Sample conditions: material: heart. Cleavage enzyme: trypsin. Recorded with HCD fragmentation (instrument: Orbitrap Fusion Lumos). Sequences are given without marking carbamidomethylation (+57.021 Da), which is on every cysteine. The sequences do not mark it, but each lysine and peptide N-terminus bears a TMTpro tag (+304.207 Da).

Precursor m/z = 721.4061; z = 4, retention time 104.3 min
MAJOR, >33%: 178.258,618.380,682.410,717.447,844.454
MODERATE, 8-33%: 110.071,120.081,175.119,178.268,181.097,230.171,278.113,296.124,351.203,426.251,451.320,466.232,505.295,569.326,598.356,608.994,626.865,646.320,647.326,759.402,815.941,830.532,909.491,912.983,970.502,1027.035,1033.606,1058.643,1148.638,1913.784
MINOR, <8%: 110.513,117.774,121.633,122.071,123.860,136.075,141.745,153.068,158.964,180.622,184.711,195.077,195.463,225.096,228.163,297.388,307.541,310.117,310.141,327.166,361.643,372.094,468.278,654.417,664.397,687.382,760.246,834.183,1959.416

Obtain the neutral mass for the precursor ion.
The m/z less the proton mass (1.00728), all multiplied by 4, is 2881.595 Da.

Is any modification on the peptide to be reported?
None to report.

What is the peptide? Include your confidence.
  AELVLLDHGLYQFLDEKDR (prob. 0.99)

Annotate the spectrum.
110.07  Imm-H
120.08  Imm-F
136.08  Imm-Y
175.12  y1
310.12  DHG internal
426.25  y4²⁺
505.30  b2
598.36  b8²⁺
608.99  y12³⁺
618.38  b3
626.87  b9²⁺
717.45  b4
759.40  y9²⁺
815.94  y10²⁺
830.53  b5
844.45  y11²⁺
912.98  y12²⁺
970.50  y13²⁺
1027.04  y14²⁺
1058.64  b7

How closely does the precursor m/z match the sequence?
The error is +4.1 ppm relative to the theoretical m/z of 721.4031.

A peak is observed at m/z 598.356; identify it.
m/z 598.356 is labelled b8²⁺, which refers to the first 8 residues (AELVLLDH), charge 2+.

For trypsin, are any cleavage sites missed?
The chain stayed uncut after K17, which makes 1.

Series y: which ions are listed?
y1, y4, y9, y10, y11, y12, y13 and y14.